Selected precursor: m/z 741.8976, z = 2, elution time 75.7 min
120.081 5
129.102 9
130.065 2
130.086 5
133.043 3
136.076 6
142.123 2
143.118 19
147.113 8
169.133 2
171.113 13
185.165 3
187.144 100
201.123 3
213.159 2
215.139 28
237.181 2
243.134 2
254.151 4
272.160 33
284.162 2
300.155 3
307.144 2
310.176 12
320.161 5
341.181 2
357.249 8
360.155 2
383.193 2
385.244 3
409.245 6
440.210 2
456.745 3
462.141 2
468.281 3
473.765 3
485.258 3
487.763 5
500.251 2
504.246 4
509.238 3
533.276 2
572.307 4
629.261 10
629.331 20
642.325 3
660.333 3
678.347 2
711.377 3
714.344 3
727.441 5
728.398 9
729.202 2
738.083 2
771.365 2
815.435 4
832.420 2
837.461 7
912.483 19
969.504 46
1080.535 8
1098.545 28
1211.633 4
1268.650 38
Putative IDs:
#1 TIGLEGPSVGYVYK (99%)
Formula: C69H107N15O21; Bond coverage: 12 of 13; From protein: Uncharacterized protein LOC113502290 isoform X1 (LOC113502290, A0A7E5WHH4); Organism: Trichoplusia ni; Precursor neutral mass: 1481.781 Da; Order not fixed by the main ion series: T1-I2
Annotated peaks:
120.081 5 ?
129.102 9 y_1-H2O
130.065 2 ?
130.086 5 y_1-NH3
133.043 3 ?
136.076 6 imm. Y
142.123 2 ?
143.118 19 internal-IG-CO
147.113 8 y_1
169.133 2 ?
171.113 13 internal-IG
185.165 3 ?
187.144 100 a_2
201.123 3 ?
213.159 2 ?
215.139 28 b_2
237.181 2 ?
243.134 2 internal-LE
254.151 4 b_3-H2O
272.160 33 b_3
284.162 2 internal-PSV
300.155 3 internal-GLE
307.144 2 ?
310.176 12 y_2
320.161 5 internal-VGY
341.181 2 internal-GPSV
357.249 8 a_4
360.155 2 ?
383.193 2 ?
385.244 3 b_4
409.245 6 y_3
440.210 2 ?
456.745 3 y_8²⁺
462.141 2 ?
468.281 3 ?
473.765 3 ?
485.258 3 y_9²⁺
487.763 5 ?
500.251 2 ?
504.246 4 internal-PSVGY
509.238 3 ?
533.276 2 ?
572.307 4 y_4
629.261 10 ?
629.331 20 y_5
642.325 3 ?
660.333 3 ?
678.347 2 ?
711.377 3 y_6-NH3
714.344 3 ?
727.441 5 ?
728.398 9 y_6
729.202 2 ?
738.083 2 ?
771.365 2 ?
815.435 4 y_7
832.420 2 ?
837.461 7 ?
912.483 19 y_8
969.504 46 y_9
1080.535 8 y_10-H2O
1098.545 28 y_10
1211.633 4 y_11
1268.650 38 y_12

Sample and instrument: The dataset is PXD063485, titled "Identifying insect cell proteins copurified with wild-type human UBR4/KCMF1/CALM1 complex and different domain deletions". The sample was sourced from Trichoplusia ni. Experimental condition: strain: High Five cells; material: purified recombinant human UBR4/KCMF1/CALM1 complex with copurified insect proteins; extract: HisTrap affinity and size-exclusion purification. The proteins were cleaved with trypsin. Peptides were fragmented with HCD and the spectra were recorded on Orbitrap Exploris 480.